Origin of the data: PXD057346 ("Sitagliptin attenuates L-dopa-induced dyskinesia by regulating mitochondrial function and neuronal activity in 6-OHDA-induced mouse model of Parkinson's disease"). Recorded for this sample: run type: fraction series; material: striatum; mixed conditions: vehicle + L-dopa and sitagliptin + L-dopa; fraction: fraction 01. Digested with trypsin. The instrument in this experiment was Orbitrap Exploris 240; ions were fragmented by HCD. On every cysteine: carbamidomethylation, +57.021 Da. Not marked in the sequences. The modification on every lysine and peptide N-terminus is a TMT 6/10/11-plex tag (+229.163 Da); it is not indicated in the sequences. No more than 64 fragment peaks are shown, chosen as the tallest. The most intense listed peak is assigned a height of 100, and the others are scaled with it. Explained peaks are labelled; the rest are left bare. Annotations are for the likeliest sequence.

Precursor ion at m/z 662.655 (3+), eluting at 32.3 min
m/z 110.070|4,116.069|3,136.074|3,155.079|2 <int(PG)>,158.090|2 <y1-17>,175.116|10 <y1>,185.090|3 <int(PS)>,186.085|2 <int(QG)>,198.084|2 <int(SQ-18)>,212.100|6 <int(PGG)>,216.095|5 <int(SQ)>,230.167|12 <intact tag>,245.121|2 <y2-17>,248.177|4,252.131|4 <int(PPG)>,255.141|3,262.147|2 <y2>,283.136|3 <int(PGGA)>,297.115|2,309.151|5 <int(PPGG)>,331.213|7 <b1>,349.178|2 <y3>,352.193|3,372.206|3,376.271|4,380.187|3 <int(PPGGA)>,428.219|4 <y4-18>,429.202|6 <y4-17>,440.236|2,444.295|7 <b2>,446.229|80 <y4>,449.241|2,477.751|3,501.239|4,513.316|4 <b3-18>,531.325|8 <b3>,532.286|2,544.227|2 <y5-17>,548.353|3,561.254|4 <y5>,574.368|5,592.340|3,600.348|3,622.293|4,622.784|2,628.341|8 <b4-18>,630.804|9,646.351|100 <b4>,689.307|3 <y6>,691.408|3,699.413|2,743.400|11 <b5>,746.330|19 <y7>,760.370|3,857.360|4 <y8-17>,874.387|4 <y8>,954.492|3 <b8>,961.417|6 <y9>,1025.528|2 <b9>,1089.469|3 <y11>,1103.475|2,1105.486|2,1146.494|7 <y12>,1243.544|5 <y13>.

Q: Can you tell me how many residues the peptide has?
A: Its length is 18 residues.

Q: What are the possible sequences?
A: TLSDPPGGASQGQDPSSR [confident]

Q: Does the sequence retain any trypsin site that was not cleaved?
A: Count: 0.

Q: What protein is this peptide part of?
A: Capping protein, Arp2/3 and myosin-I linker protein 3 (Carmil3, Q3UFQ8), residues 865 to 882.

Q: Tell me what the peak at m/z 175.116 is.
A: The peak at m/z 175.116 belongs to y1, i.e. the last residue (R), charge 1+.

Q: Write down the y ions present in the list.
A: y1, y2, y3, y4, y5, y6, y7, y8, y9, y11, y12 and y13.